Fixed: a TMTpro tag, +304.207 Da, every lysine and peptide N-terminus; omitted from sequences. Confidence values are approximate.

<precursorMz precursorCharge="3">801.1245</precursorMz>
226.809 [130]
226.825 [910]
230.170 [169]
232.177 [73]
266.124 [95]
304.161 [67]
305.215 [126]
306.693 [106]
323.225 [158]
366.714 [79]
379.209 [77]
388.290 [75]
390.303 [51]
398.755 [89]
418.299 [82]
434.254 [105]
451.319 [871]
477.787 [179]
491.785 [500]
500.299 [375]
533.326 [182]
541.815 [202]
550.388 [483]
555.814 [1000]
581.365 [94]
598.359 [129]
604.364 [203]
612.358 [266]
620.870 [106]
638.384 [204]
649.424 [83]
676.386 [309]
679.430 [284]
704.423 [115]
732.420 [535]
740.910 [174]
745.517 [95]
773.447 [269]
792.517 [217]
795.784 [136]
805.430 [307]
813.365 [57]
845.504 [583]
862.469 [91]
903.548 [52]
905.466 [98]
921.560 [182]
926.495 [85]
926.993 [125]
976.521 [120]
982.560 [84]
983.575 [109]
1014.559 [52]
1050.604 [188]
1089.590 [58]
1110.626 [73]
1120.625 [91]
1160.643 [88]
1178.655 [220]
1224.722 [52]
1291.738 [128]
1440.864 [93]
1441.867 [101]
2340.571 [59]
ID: EVAQLHQIQEELEVK (prob. 99%)
From protein: Uncharacterized protein (Bd2110, Q6MLA5) | Species: Bdellovibrio bacteriovorus | Observed mass: 2400.352 Da
Explained peaks:
int. HQ	266.124
tag ion	305.215
int. QLH	379.209
b1	434.254
y1	451.319
b6++	491.785
b2	533.326
y2	550.388
b7++	555.814
b3	604.364
b8++	612.358
b9++	676.386
y3	679.430
a4	704.423
b4	732.420
b10++	740.910
y4	792.517
b11++	805.430
b5	845.504
y5-H2O	903.548
y5	921.560
b13++	926.495
b13++ M+1	926.993
b6	982.560
y6	1050.604
b7	1110.626
y7-H2O	1160.643
y7	1178.655
y8	1291.738

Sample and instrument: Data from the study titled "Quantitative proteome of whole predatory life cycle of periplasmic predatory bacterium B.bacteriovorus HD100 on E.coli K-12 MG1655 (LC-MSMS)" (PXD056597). The sample analysed here came from Bdellovibrio bacteriovorus HD100. Recorded for this sample: strain: HD100 and K-12 MG1655; material: cell pellet; genotype: wild type; medium: Ca/HEPES buffer. Proteolytic enzyme: trypsin. The instrument used was Orbitrap Fusion Lumos.